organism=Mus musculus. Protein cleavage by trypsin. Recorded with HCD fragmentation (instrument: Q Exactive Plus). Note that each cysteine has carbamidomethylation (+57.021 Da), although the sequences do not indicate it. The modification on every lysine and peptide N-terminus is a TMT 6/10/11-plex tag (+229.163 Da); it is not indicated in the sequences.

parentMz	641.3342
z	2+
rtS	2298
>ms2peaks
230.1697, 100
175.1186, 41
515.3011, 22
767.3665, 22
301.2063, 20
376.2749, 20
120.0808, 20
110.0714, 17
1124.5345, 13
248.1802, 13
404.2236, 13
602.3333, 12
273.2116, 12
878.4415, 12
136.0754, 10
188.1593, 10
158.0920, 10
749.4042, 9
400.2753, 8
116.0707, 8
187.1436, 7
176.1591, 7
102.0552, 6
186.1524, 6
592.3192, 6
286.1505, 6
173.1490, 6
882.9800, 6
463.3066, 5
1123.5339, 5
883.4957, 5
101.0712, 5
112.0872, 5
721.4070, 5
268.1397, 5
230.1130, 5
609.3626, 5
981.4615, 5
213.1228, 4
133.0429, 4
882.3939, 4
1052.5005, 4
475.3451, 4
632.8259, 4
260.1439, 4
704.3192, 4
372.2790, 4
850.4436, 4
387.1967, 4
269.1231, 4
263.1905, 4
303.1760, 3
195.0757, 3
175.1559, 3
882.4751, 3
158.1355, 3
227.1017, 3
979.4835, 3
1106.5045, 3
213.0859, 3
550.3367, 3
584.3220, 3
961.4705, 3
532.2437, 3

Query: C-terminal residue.
That is arginine (R).

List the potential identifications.
AVDSFETQR - very high

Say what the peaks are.
101.0712: imm Q; 102.0552: imm E; 112.0872: imm R-NH3; 120.0808: imm F; 158.0920: y1-NH3; 175.1186: y1; 230.1130: internal-TQ; 230.1697: cleaved tag; 273.2116: a1; 286.1505: y2-NH3; 301.2063: b1; 303.1760: y2; 372.2790: a2; 387.1967: y3-NH3; 400.2753: b2; 404.2236: y3; 515.3011: b3; 584.3220: b4-H2O; 602.3333: b4; 632.8259: p-NH3^2+; 721.4070: a5; 749.4042: b5; 767.3665: y6; 850.4436: a6; 878.4415: b6; 882.3939: y7; 979.4835: b7; 981.4615: y8

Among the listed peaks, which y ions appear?
y1, y2, y3, y6, y7 and y8.